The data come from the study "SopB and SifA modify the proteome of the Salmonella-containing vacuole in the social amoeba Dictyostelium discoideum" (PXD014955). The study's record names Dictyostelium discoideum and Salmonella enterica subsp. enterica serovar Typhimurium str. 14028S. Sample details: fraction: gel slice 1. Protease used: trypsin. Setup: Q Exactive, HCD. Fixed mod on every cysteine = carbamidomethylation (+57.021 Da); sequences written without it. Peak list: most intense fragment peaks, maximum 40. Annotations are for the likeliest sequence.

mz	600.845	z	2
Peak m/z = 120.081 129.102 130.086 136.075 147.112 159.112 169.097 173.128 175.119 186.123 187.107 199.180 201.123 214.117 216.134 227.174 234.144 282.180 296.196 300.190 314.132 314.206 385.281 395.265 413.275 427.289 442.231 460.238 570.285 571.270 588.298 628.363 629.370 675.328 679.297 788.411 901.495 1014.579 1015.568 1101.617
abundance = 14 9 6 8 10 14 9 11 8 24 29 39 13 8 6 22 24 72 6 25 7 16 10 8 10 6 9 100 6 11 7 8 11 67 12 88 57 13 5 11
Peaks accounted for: y1 +K (147.112), y2 +S (234.144), y4 +PE (460.238), y5 +Q (588.298), y6 +S (675.328), y7 +L (788.411), y8 +I (901.495), y9 +I (1014.579), y10 +S (1101.617), b2 +VS (187.107), b3 +I (300.190), b4 +I (413.275), y1-H2O (129.102), y1-NH3 (130.086), y2-H2O (216.134), y4-H2O (442.231), y5-H2O (570.285), y5-NH3 (571.270), b2-H2O (169.097), b3-H2O (282.180), b4-H2O (395.265), a2 (159.112), a4 (385.281), int(SI-CO) (173.128), int(II-CO) (199.180), int(SI) (201.123), int(II) (227.174), int(SII-H2O) (296.196), int(PES) (314.132), int(SII) (314.206), int(SIIL) (427.289)
Proposed sequence: VSIILSQPESK (confident)
PTMs: none
Formula: C53H93N13O18
Bond coverage: 9 of 10
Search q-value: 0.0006
Species: Dictyostelium discoideum
Measured neutral mass: 1199.675 Da